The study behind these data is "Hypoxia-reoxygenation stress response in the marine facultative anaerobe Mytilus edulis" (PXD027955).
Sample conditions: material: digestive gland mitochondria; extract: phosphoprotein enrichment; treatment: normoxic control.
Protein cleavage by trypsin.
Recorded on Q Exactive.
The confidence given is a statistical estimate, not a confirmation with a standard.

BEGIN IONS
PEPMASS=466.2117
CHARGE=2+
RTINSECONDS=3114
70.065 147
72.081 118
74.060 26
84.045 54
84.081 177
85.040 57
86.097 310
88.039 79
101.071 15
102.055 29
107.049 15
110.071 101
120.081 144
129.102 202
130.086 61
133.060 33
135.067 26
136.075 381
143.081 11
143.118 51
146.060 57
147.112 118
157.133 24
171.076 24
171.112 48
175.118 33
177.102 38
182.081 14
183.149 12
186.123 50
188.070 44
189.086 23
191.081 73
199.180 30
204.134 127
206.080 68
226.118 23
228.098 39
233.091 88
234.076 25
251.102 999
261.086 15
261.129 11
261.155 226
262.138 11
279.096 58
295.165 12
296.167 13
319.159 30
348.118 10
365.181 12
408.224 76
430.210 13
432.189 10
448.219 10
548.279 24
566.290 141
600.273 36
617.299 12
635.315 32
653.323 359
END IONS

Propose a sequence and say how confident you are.
DYSTGFGGK
Confidence in the match: high, 99%

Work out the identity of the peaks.
147.112 is y1 | 204.134 is y2 | 261.155 is y3 | 408.224 is y4 | 566.290 is y6 | 653.323 is y7 | 279.096 is b2 | 129.102 is y1-H2O | 130.086 is y1-NH3 | 186.123 is y2-H2O | 448.219 is y5-NH3 | 548.279 is y6-H2O | 635.315 is y7-H2O | 261.086 is b2-H2O | 348.118 is b3-H2O | 88.039 is a1 | 251.102 is a2 | 171.076 is ST-H2O internal | 189.086 is ST internal | 74.060 is Imm-T | 84.081 is Imm-K-NH3 | 120.081 is Imm-F | 136.075 is Imm-Y

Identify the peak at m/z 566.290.
The signal at m/z 566.290 is annotated y6: the last 6 residues (TGFGGK), charge 1+.

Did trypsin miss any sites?
No missed cleavages.

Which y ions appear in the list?
y1, y2, y3, y4, y6 and y7.

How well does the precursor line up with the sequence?
m/z calculated: 466.2114. Resulting error: +0.6 ppm.